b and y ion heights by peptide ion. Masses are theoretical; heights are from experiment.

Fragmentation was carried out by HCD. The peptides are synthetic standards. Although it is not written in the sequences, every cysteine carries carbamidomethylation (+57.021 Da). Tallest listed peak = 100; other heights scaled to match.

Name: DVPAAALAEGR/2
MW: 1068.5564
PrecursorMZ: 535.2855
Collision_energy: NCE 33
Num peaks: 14
175.12 2 y1
215.10 6 b2
232.14 11 y2
312.16 2 b3
361.18 5 y3
383.19 1 b4
428.24 100 y9(2+)
432.22 24 y4
454.23 2 b5
545.30 26 y5
616.34 29 y6
687.38 65 y7
758.42 38 y8
855.47 42 y9

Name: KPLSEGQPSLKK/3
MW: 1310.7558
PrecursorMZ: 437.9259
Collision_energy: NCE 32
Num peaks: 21
147.11 10 y1
226.15 8 b2
275.21 18 y2
286.69 36 y5(2+)
306.67 4 b6(2+)
339.24 14 b3
388.29 11 y3
426.27 26 b4
475.32 25 y4
487.27 2 y9(2+)
543.81 2 y10(2+)
555.31 22 b5
572.38 100 y5
583.33 2 b11(2+)
592.34 9 y11(2+)
612.34 39 b6
740.39 17 b7
757.46 4 y7
886.50 1 y8
973.53 7 y9
1086.62 2 y10

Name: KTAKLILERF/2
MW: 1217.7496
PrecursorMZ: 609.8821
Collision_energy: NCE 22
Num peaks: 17
166.09 18 y1
230.15 11 b2
301.19 8 b3
322.19 13 y2
429.28 27 b4
451.23 8 y3
495.31 14 y8(2+)
527.34 32 b9(2+)
542.37 17 b5
545.83 100 y9(2+)
564.31 15 y4
655.45 10 b6
677.40 33 y5
790.48 45 y6
918.58 16 y7
989.61 22 y8
1090.66 24 y9

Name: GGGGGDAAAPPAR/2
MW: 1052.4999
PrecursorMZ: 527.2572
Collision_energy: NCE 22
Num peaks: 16
175.12 1 y1
229.09 3 b4
286.11 4 b5
343.21 4 y3
401.14 10 b6
440.26 100 y4
470.24 5 y11(2+)
472.18 15 b7
511.30 44 y5
543.22 21 b8
582.34 35 y6
614.25 50 b9
653.37 18 y7
711.31 3 b10
768.40 7 y8
825.42 4 y9